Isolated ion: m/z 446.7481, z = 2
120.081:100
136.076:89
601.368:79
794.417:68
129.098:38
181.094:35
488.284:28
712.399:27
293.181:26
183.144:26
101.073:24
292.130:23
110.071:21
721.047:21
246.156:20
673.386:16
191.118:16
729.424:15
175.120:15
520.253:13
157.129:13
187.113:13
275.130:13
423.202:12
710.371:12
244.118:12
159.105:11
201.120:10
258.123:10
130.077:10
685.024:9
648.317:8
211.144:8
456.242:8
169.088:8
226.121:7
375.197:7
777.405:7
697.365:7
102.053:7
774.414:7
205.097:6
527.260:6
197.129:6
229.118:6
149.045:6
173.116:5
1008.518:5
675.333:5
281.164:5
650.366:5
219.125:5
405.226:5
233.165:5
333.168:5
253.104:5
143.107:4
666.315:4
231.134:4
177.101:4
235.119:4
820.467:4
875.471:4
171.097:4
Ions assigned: 175.120 (y1 +R), 246.156 (y2 +A), 375.197 (y3 +E), 488.284 (y4 +L), 601.368 (y5 +I), 729.424 (y6 +Q), 292.130 (b2 +YQ), 712.399 (y6-NH3), 136.076 (Imm-Y)
Proposed peptide: YQILEAR
Chance of being right: 99%
Modified residues: none; Chemical formula: C40H65N11O12; Intensity explained: 30%; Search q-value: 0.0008; Precursor neutral mass: 891.482 Da

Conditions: Digestion: trypsin.